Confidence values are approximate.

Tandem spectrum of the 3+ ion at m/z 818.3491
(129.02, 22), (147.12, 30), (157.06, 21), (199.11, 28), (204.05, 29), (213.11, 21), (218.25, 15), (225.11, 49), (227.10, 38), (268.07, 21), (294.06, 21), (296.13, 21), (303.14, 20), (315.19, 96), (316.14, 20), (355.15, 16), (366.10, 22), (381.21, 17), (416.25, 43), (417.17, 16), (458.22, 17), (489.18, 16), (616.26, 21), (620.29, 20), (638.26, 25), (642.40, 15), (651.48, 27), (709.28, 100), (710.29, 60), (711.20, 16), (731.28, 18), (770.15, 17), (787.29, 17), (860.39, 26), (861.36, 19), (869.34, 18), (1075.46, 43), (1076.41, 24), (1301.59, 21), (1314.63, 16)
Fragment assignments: 147.12 = y1, 218.25 = y2, 315.19 = y3, 416.25 = y4, 616.26 = y6, 731.28 = y7, 860.39 = y8, 1075.46 = y10, 1301.59 = y12, 651.48 = y12++, 366.10 = b3, 129.02 = y1-H2O, 642.40 = y12-H2O++, 268.07 = b3-H3PO4, 638.26 = b7-H3PO4, 869.34 = b10-H3PO4, 157.06 = a2, 417.17 = y4 iso1, 861.36 = y8 iso1, 1076.41 = y10 iso1
Possible peptides: {"ALT[+79.9663]PDSASSGANPESQEDAETPAK": "85%", "ALTPDS[+79.9663]ASSGANPESQEDAETPAK": "5%"}
Localization is not certain.
Calculated mass: 2452.0279 Da
Error: -1.0 ppm
Measured neutral mass: 2452.025 Da

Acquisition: The sample analysed here came from Mus musculus. Recorded for this sample: material: endothelial cells; extract: phosphopeptide enrichment, Fe-NTA. Measurements were performed with Orbitrap Fusion Lumos as the instrument. Expect fragment mass errors of up to 0.5 m/z.